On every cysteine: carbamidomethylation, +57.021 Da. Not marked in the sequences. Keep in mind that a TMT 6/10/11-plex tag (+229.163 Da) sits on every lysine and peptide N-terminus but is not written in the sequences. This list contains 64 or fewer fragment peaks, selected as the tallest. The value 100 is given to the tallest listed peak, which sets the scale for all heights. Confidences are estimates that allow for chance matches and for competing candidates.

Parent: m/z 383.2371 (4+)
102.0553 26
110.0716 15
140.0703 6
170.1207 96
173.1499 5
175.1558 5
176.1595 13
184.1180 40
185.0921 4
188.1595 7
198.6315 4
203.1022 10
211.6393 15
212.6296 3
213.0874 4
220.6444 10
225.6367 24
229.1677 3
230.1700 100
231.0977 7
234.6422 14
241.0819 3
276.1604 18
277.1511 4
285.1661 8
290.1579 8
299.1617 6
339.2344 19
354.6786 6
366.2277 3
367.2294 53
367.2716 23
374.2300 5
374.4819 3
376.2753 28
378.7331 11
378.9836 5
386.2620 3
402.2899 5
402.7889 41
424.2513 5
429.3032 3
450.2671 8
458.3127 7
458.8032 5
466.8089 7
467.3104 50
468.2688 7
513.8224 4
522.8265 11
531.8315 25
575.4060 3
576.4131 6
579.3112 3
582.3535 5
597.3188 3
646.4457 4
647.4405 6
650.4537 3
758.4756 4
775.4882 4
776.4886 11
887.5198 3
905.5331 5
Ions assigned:
- y1, 376.28
- y2²⁺, 367.27
- y3²⁺, 402.79
- y4²⁺, 467.31
- y5²⁺, 531.83
- y6²⁺, 582.35
- b1, 367.23
- b1²⁺, 184.12
- b2²⁺, 234.64
- b3, 597.32
- b3²⁺, 299.16
- y5-H2O²⁺, 522.83
- b2-H2O, 450.27
- b2-H2O²⁺, 225.64
- b3-H2O, 579.31
- b3-H2O²⁺, 290.16
- b4-H2O²⁺, 354.68
- a1, 339.23
- parent-H2O⁴⁺, 378.73
- parent-NH3⁴⁺, 378.98
- internal TE-CO, 203.10
- internal TE-H2O, 213.09
- internal TE, 231.10
- internal AK, 429.30
- imm(E), 102.06
- imm(H), 110.07
- tag ion, 230.17
Shortlist: {"HTEEAKK": "secure"}
Calculated monoisotopic mass: 1528.9182 Da | Mass error: +0.7 ppm | Explained intensity: 64% | Cleavages seen: 6 of 6 | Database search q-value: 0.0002 | Observed mass: 1528.919 Da | Order taken from the database: none

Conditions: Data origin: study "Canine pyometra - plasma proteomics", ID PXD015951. The specimen is from Canis lupus familiaris. The sample: material: blood plasma. Peptides were generated by digestion with trypsin. Spectra were acquired on Q Exactive Plus.